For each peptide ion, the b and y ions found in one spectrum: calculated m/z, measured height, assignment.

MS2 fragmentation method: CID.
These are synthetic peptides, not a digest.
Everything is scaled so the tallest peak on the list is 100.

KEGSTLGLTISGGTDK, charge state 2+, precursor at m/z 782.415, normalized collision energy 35
948.500: 100 [y10+]
564.262: 69 [y6+]
1306.685: 43 [y14+]
1061.584: 39 [y11+]
1435.728: 37 [y15+]
1000.567: 31 [b10+]
1417.717: 27 [b15+]
616.330: 25 [b6+]
477.230: 22 [y5+]
677.346: 22 [y7+]
1162.631: 20 [y12+]
891.478: 18 [y9+]
718.367: 14 [y15++]
887.483: 14 [b9+]
1087.599: 12 [b11+]
673.352: 10 [b7+]
1249.663: 8 [y13+]
402.198: 7 [b4+]
503.246: 7 [b5+]
1144.621: 7 [b12+]
420.209: 6 [y4+]
709.362: 6 [b15++]
1302.690: 6 [b14+]
262.140: 5 [y2+]
363.187: 5 [y3+]
786.436: 5 [b8+]
258.145: 4 [b2+]
315.166: 4 [b3+]
1201.642: 3 [b13+]
444.245: 2 [b9++]
531.295: 2 [y11++]
572.814: 2 [b12++]
581.819: 2 [y12++]
601.325: 2 [b13++]
393.721: 1 [b8++]
500.787: 1 [b10++]
544.303: 1 [b11++]
653.846: 1 [y14++]

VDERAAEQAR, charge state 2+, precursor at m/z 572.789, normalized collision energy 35
465.741: 100 [y8++]
401.220: 6 [y7++]
374.215: 2 [y3+]
645.331: 2 [y6+]
771.363: 2 [b7+]

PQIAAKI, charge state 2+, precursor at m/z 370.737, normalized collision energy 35
515.355: 100 [y5+]
226.119: 41 [b2+]
481.277: 26 [b5+]
305.190: 22 [b6++]
609.372: 22 [b6+]
402.271: 21 [y4+]
339.203: 17 [b3+]
132.102: 15 [y1+]
410.240: 7 [b4+]
643.414: 7 [y6+]
260.197: 6 [y2+]
331.234: 5 [y3+]
258.181: 2 [y5++]
322.211: 2 [y6++]

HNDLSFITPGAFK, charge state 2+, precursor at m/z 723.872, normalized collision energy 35
519.293: 100 [y5+]
967.525: 72 [y9+]
1195.636: 71 [y11+]
620.340: 58 [y6+]
1309.679: 57 [y12+]
928.452: 53 [b8+]
827.405: 41 [b7+]
1080.609: 41 [y10+]
880.493: 37 [y8+]
714.321: 29 [b6+]
480.220: 22 [b4+]
367.136: 21 [b3+]
252.109: 20 [b2+]
733.424: 20 [y7+]
1153.564: 20 [b11+]
567.252: 12 [b5+]
1300.632: 11 [b12+]
294.181: 10 [y2+]
422.240: 5 [y4+]
1082.526: 4 [b10+]
365.218: 3 [y3+]
464.730: 3 [b8++]
541.767: 3 [b10++]
577.285: 3 [b11++]
655.343: 1 [y12++]

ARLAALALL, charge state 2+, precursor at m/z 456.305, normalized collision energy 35
390.758: 100 [b8++]
667.425: 45 [b7+]
780.509: 23 [b8+]
245.186: 20 [y2+]
596.388: 14 [b6+]
334.216: 10 [b7++]
316.223: 8 [y3+]
483.304: 4 [b5+]
412.267: 3 [b4+]
429.307: 3 [y4+]
132.102: 2 [y1+]

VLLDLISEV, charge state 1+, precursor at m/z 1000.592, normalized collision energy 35
667.439: 100 [b6+]
883.513: 89 [b8+]
554.355: 64 [b5+]
441.271: 25 [b4+]
754.471: 22 [b7+]
788.440: 9 [y7+]
560.329: 5 [y5+]
901.524: 4 [y8+]
326.244: 3 [b3+]
675.356: 3 [y6+]
447.245: 2 [y4+]
334.161: 1 [y3+]

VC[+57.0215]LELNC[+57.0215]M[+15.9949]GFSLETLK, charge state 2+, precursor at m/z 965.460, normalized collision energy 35
1315.602: 100 [y11+]
690.403: 68 [y6+]
1201.559: 53 [y10+]
1428.686: 53 [y12+]
835.910: 50 [y14++]
894.493: 45 [y8+]
1041.529: 30 [y9+]
1557.729: 27 [y13+]
915.925: 24 [y15++]
1240.516: 24 [b10+]
490.287: 22 [y4+]
603.371: 19 [y5+]
361.245: 17 [y3+]
502.233: 16 [b4+]
1569.675: 16 [b13+]
615.317: 15 [b5+]
1670.813: 15 [y14+]
837.472: 14 [y7+]
729.360: 13 [b6+]
373.190: 11 [b3+]
779.368: 11 [y13++]
1440.632: 11 [b12+]
1036.426: 10 [b8+]
889.391: 9 [b7+]
1327.548: 7 [b11+]
1783.806: 7 [b15+]
714.847: 6 [y12++]
1093.448: 4 [b9+]
658.305: 3 [y11++]
601.283: 2 [y10++]